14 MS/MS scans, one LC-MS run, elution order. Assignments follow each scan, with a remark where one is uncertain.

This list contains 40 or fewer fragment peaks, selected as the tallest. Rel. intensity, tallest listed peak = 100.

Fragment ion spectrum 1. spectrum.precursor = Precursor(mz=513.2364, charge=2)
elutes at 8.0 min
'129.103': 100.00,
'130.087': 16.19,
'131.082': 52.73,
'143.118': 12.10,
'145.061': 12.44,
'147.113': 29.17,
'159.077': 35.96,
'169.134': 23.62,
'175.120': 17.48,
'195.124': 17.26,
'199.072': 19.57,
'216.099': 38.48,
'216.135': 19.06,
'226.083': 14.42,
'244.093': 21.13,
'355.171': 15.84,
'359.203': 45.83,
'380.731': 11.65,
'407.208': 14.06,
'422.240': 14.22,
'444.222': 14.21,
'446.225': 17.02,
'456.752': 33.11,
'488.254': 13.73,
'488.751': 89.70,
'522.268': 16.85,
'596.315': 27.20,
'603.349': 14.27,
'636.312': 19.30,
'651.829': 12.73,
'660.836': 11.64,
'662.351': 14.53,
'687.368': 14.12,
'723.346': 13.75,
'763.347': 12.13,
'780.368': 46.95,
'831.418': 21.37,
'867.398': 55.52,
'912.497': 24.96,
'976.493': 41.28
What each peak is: y1 +R at 175.120 | y3 +PS at 359.203 | y4 +Y at 522.268 | y5 +N at 636.312 | y6 +S at 723.346 | y7 +G at 780.368 | y8 +S at 867.398 | b2 +SA at 159.077 | y7-NH3 at 763.347 | a2 at 131.082 | int ASG at 216.099
Shortlist:
1. SASGSNYPSR	very strong
Modified residues: none | Protein: trypsin (prss1, Q561Z7) | Observed mass: 1024.458 Da | Stretches of unproven order: S1-A2, P8-S9

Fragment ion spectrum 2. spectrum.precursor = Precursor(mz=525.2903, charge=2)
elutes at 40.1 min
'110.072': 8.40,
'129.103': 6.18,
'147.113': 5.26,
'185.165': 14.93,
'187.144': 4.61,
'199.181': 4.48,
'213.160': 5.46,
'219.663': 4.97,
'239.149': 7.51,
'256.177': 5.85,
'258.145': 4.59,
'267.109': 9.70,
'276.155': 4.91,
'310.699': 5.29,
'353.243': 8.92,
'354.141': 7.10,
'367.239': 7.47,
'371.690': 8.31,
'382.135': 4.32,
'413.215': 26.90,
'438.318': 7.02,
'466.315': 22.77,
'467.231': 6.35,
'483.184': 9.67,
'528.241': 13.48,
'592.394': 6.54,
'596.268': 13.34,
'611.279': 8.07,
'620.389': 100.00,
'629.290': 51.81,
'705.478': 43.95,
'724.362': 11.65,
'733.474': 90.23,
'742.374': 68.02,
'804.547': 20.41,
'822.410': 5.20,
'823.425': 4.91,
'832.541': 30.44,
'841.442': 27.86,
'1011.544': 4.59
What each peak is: y1 +K at 147.113 | y1-H2O at 129.103 | y3-NH3 at 258.145 | a2 at 187.144
Shortlist:
1. ITDLMTVAGK picked at isotope +1	very weak
Observed mass: 1048.566 Da (M+1 peak)

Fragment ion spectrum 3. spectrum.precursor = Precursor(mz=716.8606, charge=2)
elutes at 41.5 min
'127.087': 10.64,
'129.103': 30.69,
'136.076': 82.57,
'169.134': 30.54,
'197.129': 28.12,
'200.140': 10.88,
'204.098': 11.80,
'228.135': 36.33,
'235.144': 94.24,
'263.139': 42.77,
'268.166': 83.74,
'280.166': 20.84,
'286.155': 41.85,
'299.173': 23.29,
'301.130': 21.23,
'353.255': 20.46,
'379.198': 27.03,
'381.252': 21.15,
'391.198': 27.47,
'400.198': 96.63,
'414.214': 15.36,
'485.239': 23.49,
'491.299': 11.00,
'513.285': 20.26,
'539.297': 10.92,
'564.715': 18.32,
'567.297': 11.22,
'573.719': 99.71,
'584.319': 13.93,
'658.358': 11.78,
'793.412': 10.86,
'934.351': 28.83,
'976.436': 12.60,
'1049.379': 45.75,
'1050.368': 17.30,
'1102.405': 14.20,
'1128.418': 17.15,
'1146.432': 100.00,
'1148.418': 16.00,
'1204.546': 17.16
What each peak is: y3 +ESR at 391.198 | y8 at 976.436 | y10 +DL at 1204.546 | b7 at 793.412 | imm Y at 136.076
Shortlist:
1. KVDLSYSFTESR picked at isotope +1	moderate
Observed mass: 1431.707 Da (M+1 peak)

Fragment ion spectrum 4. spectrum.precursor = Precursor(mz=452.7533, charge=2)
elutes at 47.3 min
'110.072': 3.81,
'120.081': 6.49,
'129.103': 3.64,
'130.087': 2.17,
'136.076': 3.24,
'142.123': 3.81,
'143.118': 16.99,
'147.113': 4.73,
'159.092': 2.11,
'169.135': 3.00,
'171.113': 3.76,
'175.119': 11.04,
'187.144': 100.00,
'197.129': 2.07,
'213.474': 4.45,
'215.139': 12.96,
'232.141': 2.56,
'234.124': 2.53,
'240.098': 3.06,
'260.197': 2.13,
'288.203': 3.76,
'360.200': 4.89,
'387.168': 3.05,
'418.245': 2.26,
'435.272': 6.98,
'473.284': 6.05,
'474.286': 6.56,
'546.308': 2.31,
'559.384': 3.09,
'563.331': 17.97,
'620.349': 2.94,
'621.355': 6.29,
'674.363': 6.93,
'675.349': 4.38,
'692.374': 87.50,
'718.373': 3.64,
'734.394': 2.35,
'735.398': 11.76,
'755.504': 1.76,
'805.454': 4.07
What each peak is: y1 +R at 175.119 | y2 +G at 232.141 | y3 +Q at 360.200 | y4 +L at 473.284 | y5 +F at 620.349 | y6 +N at 734.394 | b2 +GL at 171.113 | a2 at 143.118 | imm F at 120.081
Shortlist:
1. GLNFLQGR	strong
Modified residues: none | Protein: Ferroptosis suppressor protein 1 (aifm2, E7FFC4) | Observed mass: 903.492 Da | Stretches of unproven order: G1-L2

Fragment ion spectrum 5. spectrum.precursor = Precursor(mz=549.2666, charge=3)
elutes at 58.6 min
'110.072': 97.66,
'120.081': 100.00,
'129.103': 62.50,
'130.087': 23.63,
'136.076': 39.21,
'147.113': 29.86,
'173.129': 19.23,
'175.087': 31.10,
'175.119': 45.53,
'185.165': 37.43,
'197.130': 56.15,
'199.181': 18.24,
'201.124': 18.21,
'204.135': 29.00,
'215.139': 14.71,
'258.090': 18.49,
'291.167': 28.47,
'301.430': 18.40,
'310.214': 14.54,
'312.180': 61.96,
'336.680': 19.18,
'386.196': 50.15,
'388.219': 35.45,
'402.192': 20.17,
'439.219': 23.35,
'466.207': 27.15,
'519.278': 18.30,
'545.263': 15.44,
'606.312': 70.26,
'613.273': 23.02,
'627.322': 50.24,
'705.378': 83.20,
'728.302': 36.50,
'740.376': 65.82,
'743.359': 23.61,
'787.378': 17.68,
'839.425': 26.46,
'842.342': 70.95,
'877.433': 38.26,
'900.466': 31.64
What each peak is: y1 +K at 147.113 | y2 +G at 204.135 | y3 +S at 291.167 | y5 +DL at 519.278 | y6 +S at 606.312 | y7 +V at 705.378 | b4 at 466.207 | b5 +F at 613.273 | b6 +D at 728.302 | b7 +N at 842.342 | y1-H2O at 129.103 | y1-NH3 at 130.087 | int LS-CO at 173.129 | int LS at 201.124 | imm H at 110.072 | imm F at 120.081
Shortlist:
1. H[Carbamidomethyl]EAAFDNVVSDLSGK	very weak
2. [Carbamidomethyl]-HEAAFDNVVSDLSGK	very weak
3. HE[Carbamidomethyl]AAFDNVVSDLSGK	very weak
Observed mass: 1644.778 Da

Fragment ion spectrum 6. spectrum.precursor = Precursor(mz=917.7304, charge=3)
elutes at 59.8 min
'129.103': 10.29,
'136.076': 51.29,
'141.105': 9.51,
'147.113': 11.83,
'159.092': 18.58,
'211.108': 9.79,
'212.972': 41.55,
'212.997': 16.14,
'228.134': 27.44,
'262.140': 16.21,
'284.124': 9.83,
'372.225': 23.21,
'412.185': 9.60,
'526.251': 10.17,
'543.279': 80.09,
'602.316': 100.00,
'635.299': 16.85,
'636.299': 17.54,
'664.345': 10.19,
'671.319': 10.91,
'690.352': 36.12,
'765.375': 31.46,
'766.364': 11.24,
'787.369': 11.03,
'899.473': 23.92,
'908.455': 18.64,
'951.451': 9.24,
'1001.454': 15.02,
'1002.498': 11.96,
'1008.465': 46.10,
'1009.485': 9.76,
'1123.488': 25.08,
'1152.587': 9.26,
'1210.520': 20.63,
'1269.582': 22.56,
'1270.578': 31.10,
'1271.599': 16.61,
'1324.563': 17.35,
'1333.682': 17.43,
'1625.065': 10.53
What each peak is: y1 +K at 147.113 | y2 +D at 262.140 | y6 at 602.316 | y7 +Y at 765.375 | y9 +GE at 951.451 | y10 +G at 1008.465 | y11 +D at 1123.488 | y12 +S at 1210.520 | y13 +N at 1324.563 | b2 +VQ at 228.134 | y1-H2O at 129.103 | b2-NH3 at 211.108 | imm Y at 136.076 | imm W at 159.092
Shortlist:
1. VQTSSDGLSWSDYNSDGGEYPGSVDK picked at isotope +1	strong
Modified residues: none | Protein: C-type mannose receptor 2 isoform X1 (LOC100537272, A0AC58IBQ2) | Observed mass: 2750.169 Da (M+1 peak) | Stretches of unproven order: V1-Q2, T3-Y13, G18-E19, P21-V24

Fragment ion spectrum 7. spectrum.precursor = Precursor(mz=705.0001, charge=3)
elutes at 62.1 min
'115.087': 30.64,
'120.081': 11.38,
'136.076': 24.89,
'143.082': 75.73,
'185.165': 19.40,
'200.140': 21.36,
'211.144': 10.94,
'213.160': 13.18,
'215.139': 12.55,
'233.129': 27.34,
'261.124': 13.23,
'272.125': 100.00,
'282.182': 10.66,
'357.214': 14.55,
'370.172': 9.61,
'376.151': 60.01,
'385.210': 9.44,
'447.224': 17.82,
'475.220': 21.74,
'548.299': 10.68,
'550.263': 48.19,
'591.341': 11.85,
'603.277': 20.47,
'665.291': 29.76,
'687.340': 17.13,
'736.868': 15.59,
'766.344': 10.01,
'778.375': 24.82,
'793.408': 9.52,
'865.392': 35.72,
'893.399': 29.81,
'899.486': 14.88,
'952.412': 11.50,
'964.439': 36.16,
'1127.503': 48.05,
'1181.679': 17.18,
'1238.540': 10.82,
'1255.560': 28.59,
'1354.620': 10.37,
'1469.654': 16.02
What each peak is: y5 at 548.299 | imm F at 120.081
Shortlist:
1. TEALSNNAGEDFDTVLSSNK picked at isotope +1	weak
Observed mass: 2111.978 Da (M+1 peak)

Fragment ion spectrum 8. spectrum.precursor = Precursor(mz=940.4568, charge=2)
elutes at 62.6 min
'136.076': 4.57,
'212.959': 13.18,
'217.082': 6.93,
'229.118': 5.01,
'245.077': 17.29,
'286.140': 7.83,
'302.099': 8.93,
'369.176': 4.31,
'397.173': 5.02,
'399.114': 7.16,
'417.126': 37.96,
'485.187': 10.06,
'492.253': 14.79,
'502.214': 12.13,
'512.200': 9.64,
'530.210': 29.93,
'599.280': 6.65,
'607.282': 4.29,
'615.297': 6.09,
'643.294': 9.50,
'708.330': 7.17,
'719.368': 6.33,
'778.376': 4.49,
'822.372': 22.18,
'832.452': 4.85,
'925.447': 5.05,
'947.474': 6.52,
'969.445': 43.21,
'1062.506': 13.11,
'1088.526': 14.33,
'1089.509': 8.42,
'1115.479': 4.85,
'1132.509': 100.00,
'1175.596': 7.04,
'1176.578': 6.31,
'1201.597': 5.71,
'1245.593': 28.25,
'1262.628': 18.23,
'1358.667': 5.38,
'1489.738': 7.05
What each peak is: y6 at 719.368 | y7 +I at 832.452 | y8 +D at 947.474 | y9 +D at 1062.506 | y10 +I at 1175.596 | y11 +S at 1262.628 | y14 +GGL at 1489.738 | y11-NH3 at 1245.593 | y12-NH3 at 1358.667 | b8-H2O at 599.280
Shortlist:
1. GTGSSGGLSIDDINLSETR picked at isotope +1	strong
Modified residues: none | Protein: Meprin A subunit (mep1bb, E7FDT4) | Observed mass: 1878.899 Da (M+1 peak) | Stretches of unproven order: G1-S5, G6-L8, N14-R19

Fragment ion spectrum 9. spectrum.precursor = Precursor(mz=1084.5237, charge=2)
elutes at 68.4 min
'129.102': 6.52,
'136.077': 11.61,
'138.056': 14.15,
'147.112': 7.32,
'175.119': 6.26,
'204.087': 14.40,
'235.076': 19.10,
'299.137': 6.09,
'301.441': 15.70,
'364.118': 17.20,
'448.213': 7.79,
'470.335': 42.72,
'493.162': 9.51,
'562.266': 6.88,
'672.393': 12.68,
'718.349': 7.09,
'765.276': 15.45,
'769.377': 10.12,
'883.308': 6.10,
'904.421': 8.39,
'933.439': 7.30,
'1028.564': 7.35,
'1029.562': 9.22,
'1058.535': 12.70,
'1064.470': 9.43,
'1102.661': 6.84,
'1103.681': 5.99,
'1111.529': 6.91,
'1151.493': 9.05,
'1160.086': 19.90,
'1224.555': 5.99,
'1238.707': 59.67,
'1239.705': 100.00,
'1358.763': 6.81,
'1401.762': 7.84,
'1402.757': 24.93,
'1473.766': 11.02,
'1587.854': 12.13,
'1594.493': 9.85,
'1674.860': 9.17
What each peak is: y1 +K at 147.112 | y4 +PII at 470.335 | y6 +SD at 672.393 | y9 +DQI at 1028.564 | y11 +PI at 1238.707 | y12 +Y at 1401.762 | b2 +M[Oxidation]S at 235.076 | b3 +E at 364.118 | b4 +E at 493.162 | b7 +SNA at 765.276 | y1-H2O at 129.102 | imm Y at 136.077 | y9 isotope at 1029.562 | y11 isotope at 1239.705 | y12 isotope at 1402.757
Shortlist:
1. M[Oxidation]SEESNAYPIDQISDPIIK picked at isotope +2	strong
Modified residues: oxidation on M1 | Protein: Angiotensin-converting enzyme (ace2, E7F9E5) | Observed mass: 2167.033 Da (M+2 peak) | Stretches of unproven order: M1-S2, S5-A7, P9-I10, D11-I13, S14-D15, P16-I18

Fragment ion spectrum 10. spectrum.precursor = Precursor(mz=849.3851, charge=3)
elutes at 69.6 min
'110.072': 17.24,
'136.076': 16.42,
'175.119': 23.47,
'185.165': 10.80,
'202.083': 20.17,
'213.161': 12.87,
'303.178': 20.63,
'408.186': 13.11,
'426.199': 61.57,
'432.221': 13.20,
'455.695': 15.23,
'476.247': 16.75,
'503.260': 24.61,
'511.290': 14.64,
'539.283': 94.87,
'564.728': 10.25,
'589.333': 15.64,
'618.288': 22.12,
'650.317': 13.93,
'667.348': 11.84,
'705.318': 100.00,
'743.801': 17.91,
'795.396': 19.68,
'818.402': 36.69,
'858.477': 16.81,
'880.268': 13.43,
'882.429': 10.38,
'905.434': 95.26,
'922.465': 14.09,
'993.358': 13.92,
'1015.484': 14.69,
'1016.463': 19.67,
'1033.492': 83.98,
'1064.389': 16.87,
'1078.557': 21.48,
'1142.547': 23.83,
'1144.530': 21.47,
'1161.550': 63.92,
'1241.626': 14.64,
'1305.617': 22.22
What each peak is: y1 +R at 175.119 | y4 +ATE at 476.247 | y5 +L at 589.333 | y8 +SM[Oxidation]V at 922.465 | y10 +GY at 1142.547 | y11 +Y at 1305.617 | b9++ at 564.728 | y7-NH3 at 818.402 | y8-NH3 at 905.434 | y10-CH4SO at 1078.557 | imm H at 110.072 | imm Y at 136.076
Shortlist:
1. W[Dioxidation]GNHYDVHSLYGYSM[Oxidation]VLATER	very weak
Observed mass: 2545.133 Da

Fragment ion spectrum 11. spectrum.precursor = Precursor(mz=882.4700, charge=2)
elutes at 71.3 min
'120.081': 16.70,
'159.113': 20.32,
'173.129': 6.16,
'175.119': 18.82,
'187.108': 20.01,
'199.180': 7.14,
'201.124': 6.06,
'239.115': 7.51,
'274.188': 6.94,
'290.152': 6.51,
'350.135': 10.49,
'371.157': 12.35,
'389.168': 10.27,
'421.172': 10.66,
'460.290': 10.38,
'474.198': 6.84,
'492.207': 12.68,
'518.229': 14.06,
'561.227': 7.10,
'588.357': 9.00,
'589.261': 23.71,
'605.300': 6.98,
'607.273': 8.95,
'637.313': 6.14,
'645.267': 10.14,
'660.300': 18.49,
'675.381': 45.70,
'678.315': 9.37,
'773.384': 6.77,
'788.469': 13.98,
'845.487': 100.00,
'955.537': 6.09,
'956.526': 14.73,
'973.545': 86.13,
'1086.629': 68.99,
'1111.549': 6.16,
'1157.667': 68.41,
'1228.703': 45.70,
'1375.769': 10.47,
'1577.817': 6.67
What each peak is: y1 +R at 175.119 | y2 +V at 274.188 | y4 +SV at 460.290 | y6 +SQ at 675.381 | y7 +I at 788.469 | y8 +G at 845.487 | y9 +Q at 973.545 | y10 +L at 1086.629 | y11 +A at 1157.667 | y12 +A at 1228.703 | y13 +F at 1375.769 | b2 +SV at 187.108 | b4 +SD at 389.168 | b6 +FA at 607.273 | b7 +A at 678.315 | y9-H2O at 955.537 | y9-NH3 at 956.526 | b4-H2O at 371.157 | b5-H2O at 518.229 | b6-H2O at 589.261 | b7-H2O at 660.300 | b8-H2O at 773.384 | a2 at 159.113 | int IS-CO at 173.129 | int IS at 201.124 | int FAA at 290.152 | int SDF at 350.135 | int SDFA at 421.172 | imm F at 120.081
Shortlist:
1. SVSDFAALQGISQSVVR	very strong
Modified residues: none | Protein: Collagen alpha-6(VI) chain isoform X1 (LOC100535278, A0AC58H351) | Observed mass: 1762.925 Da | Stretches of unproven order: S1-V2, S3-D4, S12-Q13, S14-V15

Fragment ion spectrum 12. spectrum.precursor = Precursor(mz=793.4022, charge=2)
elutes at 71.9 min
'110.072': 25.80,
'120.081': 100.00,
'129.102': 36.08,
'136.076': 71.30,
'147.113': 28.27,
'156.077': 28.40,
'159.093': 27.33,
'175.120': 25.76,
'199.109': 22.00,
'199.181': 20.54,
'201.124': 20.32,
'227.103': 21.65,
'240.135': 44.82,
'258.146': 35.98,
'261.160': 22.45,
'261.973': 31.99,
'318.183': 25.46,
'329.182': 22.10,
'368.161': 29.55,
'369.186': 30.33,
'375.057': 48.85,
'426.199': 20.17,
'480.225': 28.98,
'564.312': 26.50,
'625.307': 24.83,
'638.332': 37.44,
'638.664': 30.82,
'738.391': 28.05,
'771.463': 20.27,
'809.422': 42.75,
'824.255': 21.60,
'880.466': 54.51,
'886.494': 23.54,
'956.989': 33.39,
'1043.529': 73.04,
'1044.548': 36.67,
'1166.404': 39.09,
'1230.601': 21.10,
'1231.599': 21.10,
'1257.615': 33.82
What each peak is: y1 +H at 156.077 | y3 +NV at 369.186 | y5 +QQ at 625.307 | y6 +L at 738.391 | y7 +A at 809.422 | y8 +A at 880.466 | y9 +Y at 1043.529 | y11 +DV at 1257.615 | b3 +GSL at 258.146 | b4 +A at 329.182 | y4-NH3 at 480.225 | b3-H2O at 240.135 | b5-H2O at 426.199 | int SL at 201.124 | imm H at 110.072 | imm Y at 136.076
Shortlist:
1. GSLADVYAALQQNVH	very strong
Modified residues: none | Protein: Acyl-CoA thioesterase 19 (acot19, Q5U3W6) | Observed mass: 1584.790 Da | Stretches of unproven order: G1-L3, D5-V6, N13-V14

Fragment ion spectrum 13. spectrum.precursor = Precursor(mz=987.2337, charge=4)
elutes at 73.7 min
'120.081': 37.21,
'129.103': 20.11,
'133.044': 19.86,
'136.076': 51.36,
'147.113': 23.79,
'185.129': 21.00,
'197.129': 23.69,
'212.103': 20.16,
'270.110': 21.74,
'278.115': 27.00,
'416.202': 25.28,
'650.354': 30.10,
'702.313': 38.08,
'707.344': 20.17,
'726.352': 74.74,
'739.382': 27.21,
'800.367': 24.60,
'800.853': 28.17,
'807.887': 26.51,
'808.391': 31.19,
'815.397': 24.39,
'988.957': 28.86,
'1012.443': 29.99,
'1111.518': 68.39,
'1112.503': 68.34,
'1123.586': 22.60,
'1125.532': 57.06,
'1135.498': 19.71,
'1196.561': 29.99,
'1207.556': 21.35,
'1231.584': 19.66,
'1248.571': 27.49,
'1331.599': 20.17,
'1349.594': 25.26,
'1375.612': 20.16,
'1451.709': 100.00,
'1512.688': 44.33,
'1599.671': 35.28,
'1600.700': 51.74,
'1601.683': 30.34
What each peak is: none
Shortlist: no reliable match
Observed mass: 3944.906 Da

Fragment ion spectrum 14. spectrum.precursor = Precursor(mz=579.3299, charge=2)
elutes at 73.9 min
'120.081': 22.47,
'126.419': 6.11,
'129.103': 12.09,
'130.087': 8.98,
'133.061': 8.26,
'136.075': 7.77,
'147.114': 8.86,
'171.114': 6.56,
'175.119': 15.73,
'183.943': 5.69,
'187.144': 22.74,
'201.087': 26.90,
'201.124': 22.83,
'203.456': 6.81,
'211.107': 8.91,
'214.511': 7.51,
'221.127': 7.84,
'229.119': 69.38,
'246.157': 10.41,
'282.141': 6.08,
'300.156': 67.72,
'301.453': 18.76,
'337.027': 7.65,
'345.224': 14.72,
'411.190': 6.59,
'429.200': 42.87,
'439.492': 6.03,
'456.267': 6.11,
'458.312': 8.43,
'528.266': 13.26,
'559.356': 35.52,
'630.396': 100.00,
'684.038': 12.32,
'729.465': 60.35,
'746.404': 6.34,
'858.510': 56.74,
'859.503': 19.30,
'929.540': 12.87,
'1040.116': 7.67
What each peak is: y1 +R at 175.119 | y2 +A at 246.157 | y3 +V at 345.224 | y4 +L at 458.312 | y5 +T at 559.356 | y6 +A at 630.396 | y7 +V at 729.465 | y8 +E at 858.510 | y9 +A at 929.540 | b2 +[Formyl]-SL at 229.119 | b3 +A at 300.156 | b4 +E at 429.200 | b5 +V at 528.266 | y9-H2O++ at 456.267 | b2-H2O at 211.107 | b4-H2O at 411.190 | a2 at 201.124 | int VA at 171.114 | int AE at 201.087
Shortlist:
1. [Formyl]-SLAEVATLVAR	moderate
2. S[Formyl]LAEVATLVAR	very weak
Protein: Nicastrin (ncstn, Q5XLR3) | Observed mass: 1156.645 Da

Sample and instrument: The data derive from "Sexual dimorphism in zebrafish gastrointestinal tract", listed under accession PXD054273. The origin of the sample is Danio rerio. Conditions of this sample: material: gastrointestinal tract. The enzyme used for digestion was trypsin. Fragmentation was carried out by HCD, with Q Exactive HF as the instrument.